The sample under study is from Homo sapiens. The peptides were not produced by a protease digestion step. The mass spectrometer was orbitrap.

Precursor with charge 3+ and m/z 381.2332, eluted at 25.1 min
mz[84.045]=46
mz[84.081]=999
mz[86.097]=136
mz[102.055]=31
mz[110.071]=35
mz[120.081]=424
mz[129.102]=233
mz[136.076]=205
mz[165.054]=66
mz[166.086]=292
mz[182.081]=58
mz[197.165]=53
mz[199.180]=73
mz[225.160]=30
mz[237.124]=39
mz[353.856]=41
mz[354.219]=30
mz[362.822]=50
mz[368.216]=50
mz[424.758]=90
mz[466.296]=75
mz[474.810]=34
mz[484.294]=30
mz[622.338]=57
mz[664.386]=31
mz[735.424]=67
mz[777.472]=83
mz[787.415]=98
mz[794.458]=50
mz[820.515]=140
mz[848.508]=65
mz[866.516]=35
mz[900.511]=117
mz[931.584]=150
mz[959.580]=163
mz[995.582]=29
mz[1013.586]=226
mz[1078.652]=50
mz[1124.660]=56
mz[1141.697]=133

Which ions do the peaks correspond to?
166.086 y_1, 237.124 y_2, 787.415 y_6, 900.511 y_7, 1013.586 y_8, 995.582 y_8-H2O, 225.160 b_2-NH3, 959.580 b_8-NH3, 84.045 imm(E-H2O), 84.081 imm(K-NH3), 86.097 imm(L/I), 102.055 imm(E), 110.071 imm(H), 120.081 imm(F)

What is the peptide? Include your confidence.
#1 KLIKRHEAF (prob. 0.99)